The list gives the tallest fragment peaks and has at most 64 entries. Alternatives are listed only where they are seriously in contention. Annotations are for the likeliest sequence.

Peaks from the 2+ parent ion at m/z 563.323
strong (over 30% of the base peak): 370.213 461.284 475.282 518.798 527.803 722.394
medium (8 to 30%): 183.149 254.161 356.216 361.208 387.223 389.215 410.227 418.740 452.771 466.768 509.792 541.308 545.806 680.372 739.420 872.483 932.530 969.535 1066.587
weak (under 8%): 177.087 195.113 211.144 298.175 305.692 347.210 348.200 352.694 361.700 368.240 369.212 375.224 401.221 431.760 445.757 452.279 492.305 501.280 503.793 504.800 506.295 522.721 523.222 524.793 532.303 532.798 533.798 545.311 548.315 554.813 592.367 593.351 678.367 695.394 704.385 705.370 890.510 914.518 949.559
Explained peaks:
- y(2) +SA, 177.087
- y(4) +PI, 387.223
- y(8), 872.483
- y(9) +P, 969.535
- b(2) +RP, 254.161
- b(5)++ +RVT, 305.692
- b(6) +E, 739.420
- b(6)++, 370.213
- b(7)++ +P, 418.740
- b(8) +I, 949.559
- b(8)++, 475.282
- b(9)++ +S, 518.798
- y(4)-H2O, 369.212
- b(4)-NH3, 492.305
- b(5)-H2O, 592.367
- b(5)-NH3, 593.351
- b(6)-NH3, 722.394
- b(6)-H2O++, 361.208
- b(6)-NH3++, 361.700
- b(7)-NH3++, 410.227
- b(8)-NH3, 932.530
- b(8)-NH3++, 466.768
- b(9)-H2O++, 509.792
- precursor-NH3++, 554.813
- int(PI-CO), 183.149
- int(PI), 211.144
- int(PIS), 298.175
- int(PRVTEP), 680.372
Best hit: RPRVTEPISA - 99%
Theoretical neutral mass: 1124.6302 Da
Share of listed intensity explained: 54%
Bond coverage: 7 of 9
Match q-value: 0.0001
Protein match: Apolipoprotein L1 (APOL1, O14791)
Protein's organism: Homo sapiens
Observed mass: 1124.631 Da
Order not shown by the fragments: R3-T5

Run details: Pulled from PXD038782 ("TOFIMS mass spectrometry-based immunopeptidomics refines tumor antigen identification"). Origin (species): Homo sapiens. Sample details: extract: HLA ligand immunoaffinity purification; method: Orbitrap Fusion Lumos DDA. Take into account that no protease digestion was applied to these peptides. The data were collected using CID fragmentation.